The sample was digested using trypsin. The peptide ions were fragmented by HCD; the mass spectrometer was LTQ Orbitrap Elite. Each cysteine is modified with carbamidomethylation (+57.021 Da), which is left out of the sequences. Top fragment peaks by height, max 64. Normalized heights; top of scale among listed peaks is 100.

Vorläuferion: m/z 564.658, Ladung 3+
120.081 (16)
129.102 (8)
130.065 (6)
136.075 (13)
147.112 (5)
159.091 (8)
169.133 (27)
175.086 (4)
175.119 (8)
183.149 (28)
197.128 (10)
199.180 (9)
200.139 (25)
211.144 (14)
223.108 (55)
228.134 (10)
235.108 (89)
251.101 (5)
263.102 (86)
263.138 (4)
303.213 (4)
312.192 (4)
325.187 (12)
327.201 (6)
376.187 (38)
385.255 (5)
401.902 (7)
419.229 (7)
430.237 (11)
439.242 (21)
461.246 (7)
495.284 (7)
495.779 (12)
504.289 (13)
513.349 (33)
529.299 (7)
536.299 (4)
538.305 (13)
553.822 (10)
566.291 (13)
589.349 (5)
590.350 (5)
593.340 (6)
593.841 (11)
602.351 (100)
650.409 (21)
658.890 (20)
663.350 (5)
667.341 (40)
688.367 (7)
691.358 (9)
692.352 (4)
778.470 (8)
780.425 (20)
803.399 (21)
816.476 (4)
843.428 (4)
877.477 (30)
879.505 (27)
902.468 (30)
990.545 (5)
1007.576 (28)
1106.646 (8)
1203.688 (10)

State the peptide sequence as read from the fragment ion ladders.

The neutral mass calculated from the precursor m/z 564.658 and charge 3+ is 1690.952 Da.

With water plus a proton (19.018) as the starting point, the y ladder from the C-terminus reads:
y1 147.112: +128.094 = K
y2 303.213: +156.101 = R
y4 513.349: +210.136 = possibly L/I + P
y5 650.409: +137.060 = H
y6 778.470: +128.061 = Q
y7 879.505: +101.035 = T
y8 1007.576: +128.071 = Q
y9 1106.646: +99.070 = V
y10 1203.688: +97.042 = P
Taking the last y ion from MH+ leaves 488.27 = a stretch of undetermined residues

b series, read from the N-terminus, starting from a proton (1.007):
b2 263.102: +262.095 = possibly D + F, or M + M
b3 376.187: +113.085 = L/I

Between the cleavages of b 376.187 and y 1203.688, by the precursor mass: 113.09 = L/I

Reading, N- to C-terminus: [262.095 Da]LLPVQTQH[210.136 Da]RK (unresolved stretches are given as masses). Mass does not tell L from I, so L stands for either.

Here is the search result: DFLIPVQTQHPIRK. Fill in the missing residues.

DF accounts for the 262.095 gap (calc. 262.095).
PI accounts for the 210.136 gap (calc. 210.137).
Calculated mass 1690.952 Da; observed 1690.952 Da.

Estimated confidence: 99%
Marked peaks: 120.081 [immonium F], 129.102 [y1-H2O], 147.112 [y1], 169.133 [int(PV-CO)], 183.149 [int(IP-CO)], 197.128 [int(PV)], 200.139 [y3-NH3++], 211.144 [int(IP)], 228.134 [int(VQ)], 235.108 [a2], 263.102 [b2], 303.213 [y2], 325.187 [int(PVQ)], 376.187 [b3], 495.284 [y8-H2O++], 495.779 [y8-NH3++], 504.289 [y8++], 513.349 [y4], 553.822 [y9++], 593.340 [y10-H2O++], 593.841 [y10-NH3++], 602.351 [y10++], 650.409 [y5], 658.890 [y11++], 778.470 [y6], 879.505 [y7], 990.545 [y8-NH3], 1007.576 [y8], 1106.646 [y9], 1203.688 [y10]